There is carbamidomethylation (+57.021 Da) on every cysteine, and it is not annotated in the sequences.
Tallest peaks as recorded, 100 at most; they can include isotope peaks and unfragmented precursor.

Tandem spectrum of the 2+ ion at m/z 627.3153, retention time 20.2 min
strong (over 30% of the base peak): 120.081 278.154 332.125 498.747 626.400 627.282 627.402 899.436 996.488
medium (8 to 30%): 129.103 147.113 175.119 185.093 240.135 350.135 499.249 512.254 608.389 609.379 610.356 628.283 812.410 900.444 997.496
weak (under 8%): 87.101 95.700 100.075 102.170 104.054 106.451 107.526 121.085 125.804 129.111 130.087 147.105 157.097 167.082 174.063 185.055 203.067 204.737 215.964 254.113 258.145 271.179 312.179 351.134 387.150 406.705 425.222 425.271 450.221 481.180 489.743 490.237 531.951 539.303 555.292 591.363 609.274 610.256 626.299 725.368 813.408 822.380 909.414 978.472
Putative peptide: GSLPSSDANLHR (near certain, 99%)
PTMs: none
Explained intensity: 37%
Bonds covered: 8 of 11
Organism: Gibberella zeae
Order taken from the database: G1-S2, D7-A8, N9-L10
Explained peaks:
int(PS-CO)	157.097
int(PS-H2O)	167.082
y1+	175.119
int(SD-H2O)	185.055
int(PS)	185.093
int(SD)	203.067
b3-H2O+	240.135
b3+	258.145
y2+	312.179
int(PSSD)	387.150
y7++	406.705
y8++	450.221
y9-H2O++	489.743
y9-NH3++	490.237
y9++	498.747
y9++ isotope	499.249
y4+	539.303
y10++	555.292
y6+	725.368
y7+	812.410
y7+ isotope	813.408
y8+	899.436
y8+ isotope	900.444
y9-H2O+	978.472
y9+	996.488
y9+ isotope	997.496

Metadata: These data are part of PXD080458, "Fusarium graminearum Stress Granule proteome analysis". Sample organism: Fusarium graminearum. The sample: extract: stress granule-enriched fraction. Protease for the digest: trypsin. Measurements were performed with Q Exactive as the instrument.